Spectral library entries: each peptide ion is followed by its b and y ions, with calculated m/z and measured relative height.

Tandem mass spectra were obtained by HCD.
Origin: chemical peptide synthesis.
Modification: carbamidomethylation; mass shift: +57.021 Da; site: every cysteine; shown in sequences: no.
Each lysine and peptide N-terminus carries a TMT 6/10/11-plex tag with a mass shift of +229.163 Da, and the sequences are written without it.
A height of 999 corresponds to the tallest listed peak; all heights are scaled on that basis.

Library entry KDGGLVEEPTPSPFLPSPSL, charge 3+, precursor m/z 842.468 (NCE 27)
316.187[999] <y3> | 500.271[799] <y5> | 957.025[689] <b14++> | 1013.567[629] <b15++> | 834.964[500] <b12++>
742.922[330] <b10++> | 643.871[230] <b8++> | 1105.609[150] <b17++> | 1286.736[120] <b8> | 403.219[100] <y4>
613.356[90] <y6> | 702.455[70] <b2> | 1484.836[60] <b10> | 219.134[50] <y2> | 587.428[50] <b1>
1028.651[50] <b6> | 1157.693[50] <b7> | 692.398[40] <b9++> | 579.350[30] <b7++>

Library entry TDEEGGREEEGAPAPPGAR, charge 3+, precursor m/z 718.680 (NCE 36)
829.379[999] <b14++> | 665.373[749] <y7> | 854.898[609] <y17++> | 745.334[559] <b12++> | 725.855[539] <y15++>
175.119[490] <y1> | 704.330[480] <b4> | 793.432[460] <y9> | 446.245[410] <b2> | 497.283[410] <y5>
990.461[360] <b18++> | 790.377[330] <y16++> | 793.860[290] <b13++> | 681.305[270] <b10++> | 616.783[230] <b9++>
575.287[220] <b3> | 922.474[220] <y10> | 249.145[200] <y5++> | 487.741[200] <b7++> | 709.815[200] <b11++>
912.411[190] <y18++> | 1180.559[180] <y12> | 1051.517[150] <y11> | 333.190[140] <y7++> | 954.942[140] <b17++>
818.373[120] <b6> | 400.230[110] <y4> | 552.262[90] <b8++> | 568.320[80] <y6> | 761.352[80] <b5>
331.218[70] <b1> | 877.905[60] <b15++> | 668.834[30] <y13++> | 1489.660[30] <b12> | 1657.750[30] <b14>
246.156[20] <y2> | 303.178[20] <y3> | 368.709[20] <y8++>

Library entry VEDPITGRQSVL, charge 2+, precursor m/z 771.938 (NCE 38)
573.308[999] <b3> | 970.568[749] <y9> | 329.239[190] <b1> | 458.281[150] <b2> | 783.445[130] <b5>
549.311[80] <b8++> | 656.857[50] <b10++> | 706.391[50] <b11++> | 1214.638[50] <y11> | 670.361[40] <b4>
760.431[40] <y7> | 231.170[30] <y2> | 613.341[30] <b9++> | 659.383[30] <y6> | 884.493[30] <b6>
1085.595[30] <y10> | 941.514[20] <b7>

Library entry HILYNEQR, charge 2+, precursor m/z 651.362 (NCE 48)
367.229[999] <b1> | 480.313[500] <b2> | 175.119[490] <y1> | 303.178[420] <y2> | 593.397[220] <b3>
822.410[60] <y6> | 546.263[50] <y4> | 709.326[50] <y5> | 935.495[40] <y7>

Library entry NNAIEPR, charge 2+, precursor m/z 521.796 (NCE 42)
272.172[999] <y2> | 529.293[390] <b3> | 175.119[360] <y1> | 458.256[280] <b2> | 642.377[240] <b4>
771.420[220] <b5> | 344.213[80] <b1> | 514.298[30] <y4> | 699.378[30] <y6> | 585.336[20] <y5>

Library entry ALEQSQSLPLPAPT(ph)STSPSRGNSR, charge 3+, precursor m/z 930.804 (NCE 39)
543.334[999] <b3> | 671.393[989] <b4> | 973.515[909] <b7> | 301.207[809] <b1> | 414.291[689] <b2>
758.425[669] <b5> | 886.483[569] <b6> | 1086.599[480] <b8> | 175.119[430] <y1> | 524.760[360] <y10++>
433.215[280] <y4> | 430.720[210] <y8++> | 387.204[190] <y7++> | 1296.736[120] <b10> | 481.244[100] <y9++>
262.151[90] <y2> | 773.401[80] <y7>

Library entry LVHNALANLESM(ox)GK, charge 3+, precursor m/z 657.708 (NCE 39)
382.734[999] <b5++> | 347.216[659] <b4++> | 531.817[250] <b8++> | 433.297[240] <y2> | 439.276[240] <b6++>
474.795[210] <b7++> | 667.365[160] <y4> | 290.194[150] <b3++> | 579.382[120] <b3> | 442.323[110] <b2>
796.407[90] <y5> | 588.359[80] <b9++> | 764.462[80] <b5> | 376.276[60] <y1> | 580.333[50] <y3>
693.424[50] <b4> | 877.546[50] <b6> | 343.254[40] <b1> | 909.491[30] <y6> | 948.583[30] <b7>
1062.626[30] <b8> | 1023.534[20] <y7> | 1094.571[20] <y8> | 334.186[10] <y4++> | 652.880[10] <b10++>

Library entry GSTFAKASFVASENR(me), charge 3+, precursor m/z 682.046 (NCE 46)
189.135[999] <y1> | 303.178[719] <y2> | 475.271[370] <b3> | 525.821[340] <b6++> | 622.340[330] <b4>
604.856[300] <b8++> | 374.224[270] <b2> | 287.192[240] <b1> | 693.377[230] <b5> | 678.390[200] <b9++>
561.340[180] <b7++> | 590.289[140] <y5> | 923.458[120] <y8> | 994.495[120] <y9> | 519.252[80] <y4>
689.358[70] <y6> | 836.426[70] <y7> | 727.924[60] <b10++> | 763.443[50] <b11++> | 432.220[40] <y3>
676.380[30] <y10++> | 1050.635[30] <b6> | 711.899[20] <y11++>

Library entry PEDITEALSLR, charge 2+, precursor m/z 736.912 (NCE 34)
571.292[999] <b3> | 175.119[749] <y1> | 902.531[609] <y8> | 559.356[440] <y5> | 914.467[330] <b6>
985.504[280] <b7> | 456.266[270] <b2> | 684.377[190] <b4> | 789.446[170] <y7> | 1017.557[170] <y9>
1098.588[140] <b8> | 785.424[130] <b5> | 1185.620[100] <b9> | 375.235[90] <y3> | 288.203[80] <y2>
688.399[60] <y6> | 488.319[50] <y4> | 1146.600[50] <y10>